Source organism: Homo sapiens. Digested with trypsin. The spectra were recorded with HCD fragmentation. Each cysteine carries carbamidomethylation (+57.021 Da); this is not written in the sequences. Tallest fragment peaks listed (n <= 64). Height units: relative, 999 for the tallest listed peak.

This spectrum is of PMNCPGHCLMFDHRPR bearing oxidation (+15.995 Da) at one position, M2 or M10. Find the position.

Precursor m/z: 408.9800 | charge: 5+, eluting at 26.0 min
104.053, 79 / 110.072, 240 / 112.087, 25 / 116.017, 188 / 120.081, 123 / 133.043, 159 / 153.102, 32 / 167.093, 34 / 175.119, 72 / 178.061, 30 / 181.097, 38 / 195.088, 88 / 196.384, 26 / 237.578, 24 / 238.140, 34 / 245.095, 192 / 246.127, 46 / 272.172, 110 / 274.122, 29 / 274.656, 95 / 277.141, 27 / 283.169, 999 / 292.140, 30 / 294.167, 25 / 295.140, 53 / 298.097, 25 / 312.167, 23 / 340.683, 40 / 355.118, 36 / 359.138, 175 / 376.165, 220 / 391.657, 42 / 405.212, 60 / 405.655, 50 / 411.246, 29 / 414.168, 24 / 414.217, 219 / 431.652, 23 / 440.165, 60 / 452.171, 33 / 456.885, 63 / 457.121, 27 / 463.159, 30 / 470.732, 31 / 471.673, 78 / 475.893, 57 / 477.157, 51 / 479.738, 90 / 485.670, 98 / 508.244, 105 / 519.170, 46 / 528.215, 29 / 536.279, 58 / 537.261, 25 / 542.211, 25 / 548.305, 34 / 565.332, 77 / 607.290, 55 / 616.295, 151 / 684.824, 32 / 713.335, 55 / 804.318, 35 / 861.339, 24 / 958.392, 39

There is a fit between b2 at 245.095, b3 at 359.138 and y9++ at 616.295 and M2, and none between b2 at 245.095, b3 at 359.138 and y9++ at 616.295 and M10. The answer is M2, corresponding to PM(+15.99)NCPGHCLMFDHRPR.

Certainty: confident
Explained peaks:
- M immonium, 104.053
- H immonium, 110.072
- R-NH3 immonium, 112.087
- F immonium, 120.081
- C(cam) immonium, 133.043
- internal GH-CO, 167.093
- y1, 175.119
- b2-CH4SO, 181.097
- internal GH, 195.088
- b2, 245.095
- internal CL-CO, 246.127
- y2, 272.172
- internal CL, 274.122
- y4-NH3++, 274.656
- y4++, 283.169
- internal PGH, 292.140
- internal HR, 294.167
- b3-CH4SO, 295.140
- internal HC, 298.097
- y5++, 340.683
- internal GHC, 355.118
- b3, 359.138
- y6-H2O++, 405.212
- b7++, 405.655
- y3-NH3, 411.246
- y6++, 414.217
- internal CPGH, 452.171
- y10+++, 456.885
- y7-H2O++, 470.732
- y11+++, 475.893
- b8-NH3++, 477.157
- y7++, 479.738
- b8++, 485.670
- y12+++, 508.244
- b4, 519.170
- y8++, 536.279
- b9++, 542.211
- y4-NH3, 548.305
- y4, 565.332
- y9-H2O++, 607.290
- y9++, 616.295
- y10++, 684.824
- y11++, 713.335